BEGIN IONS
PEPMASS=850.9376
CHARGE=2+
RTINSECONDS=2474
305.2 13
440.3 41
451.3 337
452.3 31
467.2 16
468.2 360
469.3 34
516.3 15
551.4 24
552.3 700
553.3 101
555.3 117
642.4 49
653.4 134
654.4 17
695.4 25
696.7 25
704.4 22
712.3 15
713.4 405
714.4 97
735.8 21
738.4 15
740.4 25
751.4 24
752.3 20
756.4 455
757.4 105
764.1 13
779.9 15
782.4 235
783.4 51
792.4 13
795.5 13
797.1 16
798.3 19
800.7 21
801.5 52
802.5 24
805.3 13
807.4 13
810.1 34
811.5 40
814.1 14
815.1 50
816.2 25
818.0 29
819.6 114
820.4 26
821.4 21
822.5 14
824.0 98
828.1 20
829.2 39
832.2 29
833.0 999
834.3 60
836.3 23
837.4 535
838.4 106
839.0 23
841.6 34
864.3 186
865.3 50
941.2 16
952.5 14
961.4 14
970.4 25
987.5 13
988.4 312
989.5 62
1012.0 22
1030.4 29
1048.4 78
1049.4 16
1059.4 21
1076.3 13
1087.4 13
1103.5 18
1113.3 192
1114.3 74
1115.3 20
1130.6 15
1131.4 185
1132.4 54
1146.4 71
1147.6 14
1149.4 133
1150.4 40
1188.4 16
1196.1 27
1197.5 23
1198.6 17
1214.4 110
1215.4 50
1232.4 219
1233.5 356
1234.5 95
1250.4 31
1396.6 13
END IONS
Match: [+304.2071]-YSSAC[+47.9847]PSTTK[+304.2071]
Assignment confidence: probable, 90%
PTMs: a TMTpro tag on the N-terminus, trioxidation on C5 and a TMTpro tag on K10
Calculated mass: 1699.8584 Da
Precursor error: +1.3 ppm
Share of listed intensity explained: 57%
Cleavages seen: 9 of 9
From protein: Isoform 4 of Microtubule-associated protein 2 (MAP2, P11137-4)
Organism: Homo sapiens
Assigned peaks: y1 = 451.3; y2 = 552.3; y3 = 653.4; y4 = 740.4; y5 = 837.4; y6 = 988.4; y7 = 1059.4; y9 = 1233.5; b1 = 468.2; b2 = 555.3; b3 = 642.4; b4 = 713.4; b5 = 864.3; b6 = 961.4; b7 = 1048.4; b8 = 1149.4; b9 = 1250.4; y6-H2O = 970.4; b4-H2O = 695.4; b7-H2O = 1030.4; b8-H2O = 1131.4; b9-H2O = 1232.4; a1 = 440.3; y1 M+1 = 452.3; b1 M+1 = 469.3; y2 M+1 = 553.3; y3 M+1 = 654.4; b4 M+1 = 714.4; y5 M+1 = 838.4; b5 M+1 = 865.3; y6 M+1 = 989.5; b7 M+1 = 1049.4; b8-H2O M+1 = 1132.4; b8 M+1 = 1150.4; y9 M+1 = 1234.5

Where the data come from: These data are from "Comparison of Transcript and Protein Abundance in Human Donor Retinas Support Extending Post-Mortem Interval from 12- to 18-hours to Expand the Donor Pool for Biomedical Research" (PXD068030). The biological material was derived from Homo sapiens. Sample conditions: material: retina (macular punch inferior to fovea); mixed in multiplex: post-mortem interval 12 h and 18 h, 7 donors; fraction: high pH fraction 23% acetonitrile. Proteins were proteolysed with trypsin. The peptide ions were fragmented by CID; the mass spectrometer was Orbitrap Eclipse. Fragment tolerance: 0.5 m/z.